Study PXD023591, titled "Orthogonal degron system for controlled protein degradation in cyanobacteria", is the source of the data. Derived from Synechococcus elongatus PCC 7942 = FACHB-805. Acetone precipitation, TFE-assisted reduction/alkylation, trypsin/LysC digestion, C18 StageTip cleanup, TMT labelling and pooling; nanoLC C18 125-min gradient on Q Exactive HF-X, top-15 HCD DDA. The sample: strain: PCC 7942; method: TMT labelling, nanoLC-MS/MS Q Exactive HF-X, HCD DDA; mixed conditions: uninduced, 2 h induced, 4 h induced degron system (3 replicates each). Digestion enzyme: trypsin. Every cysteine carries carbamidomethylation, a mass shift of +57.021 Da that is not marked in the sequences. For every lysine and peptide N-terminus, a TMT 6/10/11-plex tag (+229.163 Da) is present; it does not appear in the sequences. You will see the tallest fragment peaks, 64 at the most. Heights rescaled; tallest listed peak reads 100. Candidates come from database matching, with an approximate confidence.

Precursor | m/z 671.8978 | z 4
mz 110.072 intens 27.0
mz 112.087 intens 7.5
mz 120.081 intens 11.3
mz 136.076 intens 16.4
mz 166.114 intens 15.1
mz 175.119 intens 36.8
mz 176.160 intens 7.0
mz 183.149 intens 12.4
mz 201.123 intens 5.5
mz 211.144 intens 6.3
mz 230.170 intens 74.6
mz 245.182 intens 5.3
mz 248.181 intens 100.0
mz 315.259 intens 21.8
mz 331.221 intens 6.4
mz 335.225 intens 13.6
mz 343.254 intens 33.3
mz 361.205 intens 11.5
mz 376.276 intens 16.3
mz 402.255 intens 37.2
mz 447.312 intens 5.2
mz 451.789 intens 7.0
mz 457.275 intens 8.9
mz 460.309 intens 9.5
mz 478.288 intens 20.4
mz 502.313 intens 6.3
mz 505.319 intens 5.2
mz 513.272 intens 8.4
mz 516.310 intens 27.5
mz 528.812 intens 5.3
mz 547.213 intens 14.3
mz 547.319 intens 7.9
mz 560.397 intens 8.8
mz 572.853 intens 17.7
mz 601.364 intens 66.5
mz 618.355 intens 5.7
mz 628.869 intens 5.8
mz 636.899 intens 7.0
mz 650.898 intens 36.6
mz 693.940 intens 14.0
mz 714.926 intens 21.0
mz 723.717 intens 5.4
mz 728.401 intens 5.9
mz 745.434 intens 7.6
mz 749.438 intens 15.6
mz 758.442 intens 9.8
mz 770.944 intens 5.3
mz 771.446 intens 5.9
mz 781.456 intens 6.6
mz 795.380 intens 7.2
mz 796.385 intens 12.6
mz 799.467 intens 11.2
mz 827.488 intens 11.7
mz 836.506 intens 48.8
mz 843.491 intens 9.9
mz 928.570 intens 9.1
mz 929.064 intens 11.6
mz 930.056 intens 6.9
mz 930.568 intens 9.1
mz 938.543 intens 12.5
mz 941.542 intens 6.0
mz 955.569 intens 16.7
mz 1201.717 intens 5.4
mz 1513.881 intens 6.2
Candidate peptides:
1. KTDVELGVQSLTPIATIERR (prob. 0.99)
PTMs: only the fixed ones; Formula: C112[13C]8H208N30[15N]2O36; Monoisotopic mass: 2683.5638 Da; Mass error: -0.6 ppm; Share of listed intensity explained: 48%; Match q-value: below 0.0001; Protein: SqdB (sqdB, Q54734); Position in protein: 37-56; Organism: Synechococcus elongatus; Measured neutral mass: 2683.562 Da
Fragment annotation: 230.17 intact tag; 601.36 b7^2; 402.26 b3^2; 175.12 y1; 650.90 b8^2; 516.31 b5^2; 714.93 b9^2; 478.29 y8^2; 572.85 b6^2; 955.57 y8; 749.44 b10-H2O^2; 166.11 y2^2; 938.54 y8-NH3; 827.49 y15^2; 758.44 b10^2; 745.43 y6; 112.09 imm(R-NH3); 451.79 b4^2; 331.22 y2; 941.54 y17^2; 728.40 y6-NH3; 771.45 y14^2+i; 628.87 y11^2; 1201.72 b7; 770.94 y14^2; 528.81 y9^2